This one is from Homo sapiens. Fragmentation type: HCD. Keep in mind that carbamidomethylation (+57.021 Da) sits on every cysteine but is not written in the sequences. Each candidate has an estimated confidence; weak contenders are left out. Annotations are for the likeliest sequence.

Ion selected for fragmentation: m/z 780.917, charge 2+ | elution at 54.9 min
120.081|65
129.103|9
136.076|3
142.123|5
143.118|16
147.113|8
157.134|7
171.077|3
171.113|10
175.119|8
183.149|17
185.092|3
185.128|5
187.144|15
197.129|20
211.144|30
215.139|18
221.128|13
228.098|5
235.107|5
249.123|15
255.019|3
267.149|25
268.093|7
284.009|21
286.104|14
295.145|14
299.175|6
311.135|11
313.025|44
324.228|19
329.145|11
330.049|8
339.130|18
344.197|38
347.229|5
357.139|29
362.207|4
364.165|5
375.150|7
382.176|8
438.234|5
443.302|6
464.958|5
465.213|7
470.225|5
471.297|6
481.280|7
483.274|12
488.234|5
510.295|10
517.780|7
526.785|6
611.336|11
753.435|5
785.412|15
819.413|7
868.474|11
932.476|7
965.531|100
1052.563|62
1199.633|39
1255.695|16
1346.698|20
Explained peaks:
  147.11 y1
  347.23 y3
  510.30 y4
  611.34 y5
  868.47 y8
  965.53 y9
  1052.56 y10
  526.79 y10²⁺
  1199.63 y11
  1346.70 y12
  215.14 b2
  362.21 b3
  129.10 y1-H2O
  517.78 y10-H2O²⁺
  197.13 b2-H2O
  344.20 b3-H2O
  187.14 a2
  143.12 int. GL-CO
  171.11 int. GL
  185.09 int. SP
  221.13 int. TF-CO
  235.11 int. FS
  249.12 int. TF
  267.15 int. FF-CO
  295.15 int. FF
  329.15 int. SPSG
  364.17 int. FFS-H2O
  382.18 int. FFS
  120.08 imm F
  136.08 imm Y
Ranked matches: {"ITFFSPSGLTYSLK": 0.99}
Chemical formula: C75H113N15O21 | Calculated monoisotopic mass: 1559.8235 Da | Cleavages seen: 9 of 13 | Protein: Uroporphyrinogen-III synthase (Mgu, P10746) | Location: 193-206 | Order taken from the database: I1-T2, S7-L9, S12-L13